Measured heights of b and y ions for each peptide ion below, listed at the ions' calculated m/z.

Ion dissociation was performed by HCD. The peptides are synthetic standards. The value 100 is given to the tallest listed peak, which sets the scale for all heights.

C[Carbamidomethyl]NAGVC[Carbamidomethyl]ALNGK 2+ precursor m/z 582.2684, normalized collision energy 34
(147.1128,25) y(1)
(204.1343,35) y(2)
(275.0808,100) b(2)
(318.1772,69) y(3)
(346.1180,47) b(3)
(403.1394,14) b(4)
(431.2613,34) y(4)
(502.2079,6) b(5)
(502.2984,28) y(5)
(662.3290,86) y(6)
(761.3975,29) y(7)
(818.4189,72) y(8)
(889.4560,70) y(9)
(1003.4990,12) y(10)

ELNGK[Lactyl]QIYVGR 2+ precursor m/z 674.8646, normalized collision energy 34
(175.1190,20) y(1)
(232.1404,69) y(2)
(243.1339,15) b(2)
(331.2088,38) y(3)
(357.1768,4) b(3)
(414.1983,3) b(4)
(468.2691,4) y(7)^2
(494.2722,96) y(4)
(607.3562,62) y(5)
(614.3144,3) b(5)
(735.4148,100) y(6)
(742.3730,2) b(6)
(855.4570,1) b(7)
(935.5309,23) y(7)
(992.5524,64) y(8)
(1106.5953,66) y(9)

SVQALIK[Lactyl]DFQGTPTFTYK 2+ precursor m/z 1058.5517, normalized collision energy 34
(147.1128,21) y(1)
(187.1077,22) b(2)
(310.1761,15) y(2)
(315.1663,79) b(3)
(386.2034,77) b(4)
(411.2238,19) y(3)
(499.2875,29) b(5)
(558.2922,13) y(4)
(612.3715,5) b(6)
(659.3399,6) y(5)
(756.3926,100) y(6)
(857.4404,7) y(7)
(914.4618,29) y(8)
(1042.5204,12) y(9)
(1189.5887,18) y(10)
(1304.6157,29) y(11)
(1360.7107,6) b(12)
(1504.7318,27) y(12)
(1617.8159,18) y(13)

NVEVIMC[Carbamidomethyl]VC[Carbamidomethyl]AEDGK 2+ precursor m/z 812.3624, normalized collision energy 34
(147.1128,21) y(1)
(214.1186,100) b(2)
(343.1612,94) b(3)
(442.2296,28) b(4)
(519.2409,29) y(5)
(679.2715,42) y(6)
(778.3400,19) y(7)
(938.3706,41) y(8)
(1069.4111,47) y(9)
(1182.4951,35) y(10)
(1281.5636,15) y(11)
(1410.6062,16) y(12)

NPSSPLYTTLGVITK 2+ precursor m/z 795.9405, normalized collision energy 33
(147.1128,12) y(1)
(212.1030,69) b(2)
(248.1605,35) y(2)
(299.1350,12) b(3)
(361.2445,26) y(3)
(386.1670,9) b(4)
(460.3130,11) y(4)
(483.2198,2) b(5)
(517.3344,36) y(5)
(596.3038,3) b(6)
(603.3607,9) y(11)^2
(630.4185,19) y(6)
(646.8766,2) y(12)^2
(690.3926,3) y(13)^2
(731.4662,24) y(7)
(738.9191,4) y(14)^2
(832.5139,45) y(8)
(995.5771,60) y(9)
(1108.6613,17) y(10)
(1131.5681,2) b(11)
(1205.7140,100) y(11)
(1292.7460,28) y(12)
(1379.7781,16) y(13)

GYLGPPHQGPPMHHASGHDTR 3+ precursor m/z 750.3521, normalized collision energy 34
(175.1190,41) y(1)
(221.0921,22) b(2)
(276.1666,100) y(2)
(334.1761,7) b(3)
(440.7047,36) y(8)^2
(509.2341,11) y(9)^2
(585.2739,11) y(5)
(672.3060,35) y(6)
(685.3271,9) b(13)^2
(700.3178,24) y(13)^2
(743.3431,36) y(7)
(832.8766,16) y(15)^2
(832.8912,16) b(16)^2
(850.4206,12) b(8)
(880.4020,34) y(8)
(881.4030,37) y(16)^2
(907.4421,8) b(9)
(929.9293,33) y(17)^2
(929.9313,33) b(18)^2
(958.4401,23) y(18)^2
(1017.4609,10) y(9)
(1232.5881,7) b(12)
(1399.6284,16) y(13)

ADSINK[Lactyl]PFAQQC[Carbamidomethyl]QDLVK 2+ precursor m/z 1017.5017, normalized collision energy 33
(147.1128,32) y(1)
(187.0713,33) b(2)
(246.1812,29) y(2)
(274.1034,100) b(3)
(359.2653,12) y(3)
(387.1874,32) b(4)
(474.2922,26) y(4)
(501.2303,63) b(5)
(602.3508,18) y(5)
(701.3464,87) b(6)
(945.4677,13) b(8)
(981.9831,14) y(16)^2

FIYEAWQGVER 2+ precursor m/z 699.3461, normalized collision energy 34
(175.1190,17) y(1)
(261.1598,30) b(2)
(304.1616,5) y(2)
(387.6983,1) y(6)^2
(403.2299,2) y(3)
(424.2231,5) b(3)
(460.2514,22) y(4)
(553.2657,4) b(4)
(588.3100,20) y(5)
(624.3028,1) b(5)
(774.3893,40) y(6)
(845.4265,58) y(7)
(938.4407,1) b(7)
(974.4690,40) y(8)
(1137.5323,100) y(9)
(1250.6165,4) y(10)

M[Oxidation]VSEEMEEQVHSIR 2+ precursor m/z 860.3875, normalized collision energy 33
(175.1190,79) y(1)
(247.1111,56) b(2)
(288.2030,29) y(2)
(375.2350,30) y(3)
(512.2939,49) y(4)
(868.4636,24) y(7)
(997.5061,55) y(8)
(1128.5466,57) y(9)
(1257.5892,43) y(10)
(1386.6318,36) y(11)
(1473.6638,100) y(12)

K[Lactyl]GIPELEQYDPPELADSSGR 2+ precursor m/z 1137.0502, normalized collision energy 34
(175.1190,12) y(1)
(232.1404,3) y(2)
(258.1448,16) b(2)
(371.2289,21) b(3)
(406.2045,19) y(4)
(468.2816,3) b(4)
(514.7540,3) y(10)^2
(521.2314,3) y(5)
(592.2686,4) y(6)
(705.3526,7) y(7)
(834.3952,3) y(8)
(931.4479,6) y(9)
(1028.5007,100) y(10)
(1143.5277,7) y(11)

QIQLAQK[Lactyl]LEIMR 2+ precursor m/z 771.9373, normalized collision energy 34
(175.1190,33) y(1)
(242.1499,34) b(2)
(306.1594,17) y(2)
(370.2085,21) b(3)
(419.2435,21) y(3)
(483.2926,3) b(4)
(548.2861,22) y(4)
(554.3297,2) b(5)
(661.3702,29) y(5)
(861.4863,41) y(6)
(989.5448,56) y(7)
(1060.5819,100) y(8)
(1173.6660,60) y(9)
(1301.7246,64) y(10)
(1414.8086,3) y(11)